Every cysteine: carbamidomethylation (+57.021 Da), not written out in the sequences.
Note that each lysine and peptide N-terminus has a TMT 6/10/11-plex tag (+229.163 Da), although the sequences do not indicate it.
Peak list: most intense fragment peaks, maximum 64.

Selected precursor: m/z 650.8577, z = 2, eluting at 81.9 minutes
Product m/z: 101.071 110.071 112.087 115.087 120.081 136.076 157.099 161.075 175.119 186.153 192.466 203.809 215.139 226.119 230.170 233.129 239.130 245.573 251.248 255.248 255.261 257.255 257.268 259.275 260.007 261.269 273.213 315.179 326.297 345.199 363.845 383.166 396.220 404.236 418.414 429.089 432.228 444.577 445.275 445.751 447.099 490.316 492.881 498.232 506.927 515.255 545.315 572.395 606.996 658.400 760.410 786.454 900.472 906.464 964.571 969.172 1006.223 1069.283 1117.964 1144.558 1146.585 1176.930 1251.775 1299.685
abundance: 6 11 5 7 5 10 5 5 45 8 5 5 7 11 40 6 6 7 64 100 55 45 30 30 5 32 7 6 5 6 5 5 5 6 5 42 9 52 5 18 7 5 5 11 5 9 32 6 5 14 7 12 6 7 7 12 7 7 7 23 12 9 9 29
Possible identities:
#1 DSLLQPQDR (90%)
Elemental formula: C52[13C]4H94N15[15N]O19
Monoisotopic mass: 1299.6986 Da
Matched intensity: 20%
Cleavages seen: 6 of 8
Peak assignments:
y(1) +R	175.119
y(4) +PQD	515.255
b(1) +D	345.199
b(2) +S	432.228
b(3) +L	545.315
b(4) +L	658.400
b(5) +Q	786.454
y(4)-NH3	498.232
a(2)	404.236
immonium Q	101.071
immonium R-NH3	112.087
cleaved tag	230.170

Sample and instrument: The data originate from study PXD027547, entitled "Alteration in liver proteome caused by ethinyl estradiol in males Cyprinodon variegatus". Derived from Cyprinodon variegatus. The sample: run type: fraction series; material: liver; sex: male; TMT mix: 5 ethinyl estradiol 100 ng/L pools and 5 solvent control (DMSO) pools; time: 7 days exposure. Protein cleavage by trypsin. The peptides were measured on LTQ Orbitrap Elite.